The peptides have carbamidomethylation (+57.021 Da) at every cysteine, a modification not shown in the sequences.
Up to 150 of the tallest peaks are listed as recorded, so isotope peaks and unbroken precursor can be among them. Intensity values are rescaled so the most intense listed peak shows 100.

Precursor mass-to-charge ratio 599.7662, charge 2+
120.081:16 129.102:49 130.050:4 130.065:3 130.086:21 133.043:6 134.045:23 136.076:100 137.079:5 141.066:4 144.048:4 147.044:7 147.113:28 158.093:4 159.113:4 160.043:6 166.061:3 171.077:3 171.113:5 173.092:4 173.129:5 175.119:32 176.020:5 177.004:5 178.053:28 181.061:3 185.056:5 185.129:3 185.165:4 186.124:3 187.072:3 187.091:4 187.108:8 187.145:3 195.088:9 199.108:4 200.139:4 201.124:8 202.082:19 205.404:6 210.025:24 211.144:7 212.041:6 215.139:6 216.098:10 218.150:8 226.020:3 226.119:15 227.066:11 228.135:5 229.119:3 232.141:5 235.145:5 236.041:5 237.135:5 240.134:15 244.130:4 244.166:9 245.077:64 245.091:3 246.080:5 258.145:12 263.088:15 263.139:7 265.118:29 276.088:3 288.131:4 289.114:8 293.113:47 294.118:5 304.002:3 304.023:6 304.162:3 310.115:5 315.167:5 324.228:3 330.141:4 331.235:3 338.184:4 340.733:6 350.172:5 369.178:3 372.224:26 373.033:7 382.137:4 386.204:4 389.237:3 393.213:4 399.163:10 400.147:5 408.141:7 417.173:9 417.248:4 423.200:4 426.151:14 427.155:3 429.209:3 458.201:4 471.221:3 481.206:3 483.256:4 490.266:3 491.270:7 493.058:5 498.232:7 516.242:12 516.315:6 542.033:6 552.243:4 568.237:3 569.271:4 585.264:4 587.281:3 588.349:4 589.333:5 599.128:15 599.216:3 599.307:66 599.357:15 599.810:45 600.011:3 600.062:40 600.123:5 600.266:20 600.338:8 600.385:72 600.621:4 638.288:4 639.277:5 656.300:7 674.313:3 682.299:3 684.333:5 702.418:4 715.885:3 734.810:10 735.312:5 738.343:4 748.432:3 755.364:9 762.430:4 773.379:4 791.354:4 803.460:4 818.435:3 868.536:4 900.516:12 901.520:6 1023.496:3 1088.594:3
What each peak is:
134.045	y1+
263.088	y2+
426.151	y3+
202.082	b2+
289.114	b3+
417.173	b4+
516.242	b5+
587.281	b6+
674.313	b7+
773.379	b8+
245.077	y2-H2O+
408.141	y3-H2O+
185.056	b2-NH3+
399.163	b4-H2O+
400.147	b4-NH3+
498.232	b5-H2O+
569.271	b6-H2O+
656.300	b7-H2O+
755.364	b8-H2O+
240.134	internal VAS-H2O
258.145	internal VAS
315.167	internal SQV
330.141	internal NSQ
350.172	internal SVY
386.204	internal SQVA
429.209	internal NSQV
136.076	immonium Y
137.079	immonium Y M+1
246.080	y2-H2O+ M+1
427.155	y3+ M+1
Leading candidate: SNSQVASVYED
Match confidence: secure
Chemical formula: C49H75N13O22 | Theoretical neutral mass: 1197.5150 Da | Precursor mass error: +2.4 ppm | Intensity explained: 27% | Bonds covered: 9 of 10 | Protein: Inactive protein-arginine deiminase type-6 (PADI6, Q6TGC4) | Position in protein: 339-349 | Observed mass: 1197.518 Da | Stretches of unproven order: S1-N2

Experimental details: Sample from Homo sapiens. Sample details: material: oocyte (single cell); time: metaphase II; treatment: in vivo maturation. Proteins were subjected to digestion with trypsin. Precursors were fragmented using HCD; instrument: Q Exactive HF.